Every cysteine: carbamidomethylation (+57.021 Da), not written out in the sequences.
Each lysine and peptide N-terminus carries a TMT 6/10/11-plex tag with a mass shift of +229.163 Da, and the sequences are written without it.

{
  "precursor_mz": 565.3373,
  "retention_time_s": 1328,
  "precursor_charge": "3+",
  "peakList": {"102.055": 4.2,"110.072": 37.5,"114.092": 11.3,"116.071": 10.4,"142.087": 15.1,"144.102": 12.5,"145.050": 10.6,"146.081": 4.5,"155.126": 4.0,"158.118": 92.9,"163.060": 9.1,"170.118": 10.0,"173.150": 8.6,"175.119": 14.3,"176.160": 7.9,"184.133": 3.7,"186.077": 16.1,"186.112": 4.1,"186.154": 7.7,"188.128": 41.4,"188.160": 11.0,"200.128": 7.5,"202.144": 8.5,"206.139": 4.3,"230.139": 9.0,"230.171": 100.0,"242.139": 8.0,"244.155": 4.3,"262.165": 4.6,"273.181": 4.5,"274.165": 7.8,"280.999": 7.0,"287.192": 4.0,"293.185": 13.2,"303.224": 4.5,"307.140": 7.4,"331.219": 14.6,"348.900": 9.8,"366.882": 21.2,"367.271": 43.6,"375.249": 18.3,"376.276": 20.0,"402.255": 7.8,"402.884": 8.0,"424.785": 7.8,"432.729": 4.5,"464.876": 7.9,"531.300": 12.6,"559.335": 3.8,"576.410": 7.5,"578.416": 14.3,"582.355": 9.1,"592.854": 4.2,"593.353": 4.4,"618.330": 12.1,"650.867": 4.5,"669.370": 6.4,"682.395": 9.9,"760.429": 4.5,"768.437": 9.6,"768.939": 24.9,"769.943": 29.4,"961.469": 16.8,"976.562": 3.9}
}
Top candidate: TAESVEDKK, 99%
PTMs: only the fixed ones
Chemical formula: C65[13C]12H131N14[15N]3O24
Error: +2.0 ppm
Intensity explained: 31%
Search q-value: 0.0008
Source protein: Titin (Ttn, A0A5K1VVQ9)
Protein positions: 34758-34766
Observed mass: 1692.990 Da
Order not shown by the fragments: V5-E6
Peak annotations:
| m/z | ion |
|---|---|
| 376.276 | y1 |
| 367.271 | y2++ |
| 424.785 | y3++ |
| 582.355 | y6++ |
| 682.395 | y8++ |
| 331.219 | b1 |
| 402.255 | b2 |
| 531.300 | b3 |
| 618.330 | b4 |
| 961.469 | b7 |
| 650.867 | b8-H2O++ |
| 303.224 | a1 |
| 559.335 | p-H2O+++ |
| 102.055 | imm. E |
| 230.171 | tag ion |

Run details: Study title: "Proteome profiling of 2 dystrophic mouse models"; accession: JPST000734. Biological source: Mus musculus. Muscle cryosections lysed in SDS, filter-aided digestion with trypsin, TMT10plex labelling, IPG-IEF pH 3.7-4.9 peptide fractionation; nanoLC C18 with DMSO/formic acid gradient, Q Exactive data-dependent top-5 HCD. Conditions of this sample: strain: C57BL/6 background; material: tibialis anterior muscle; health: mixed: healthy and Duchenne muscular dystrophy models; time: 16 weeks of age; multiplexed genotypes: wild type, mdx, mdx52 (3 mice each); fraction: IEF fraction 61. Digestion was done with trypsin. The fragmentation method was HCD, and the measurements were made on Q Exactive.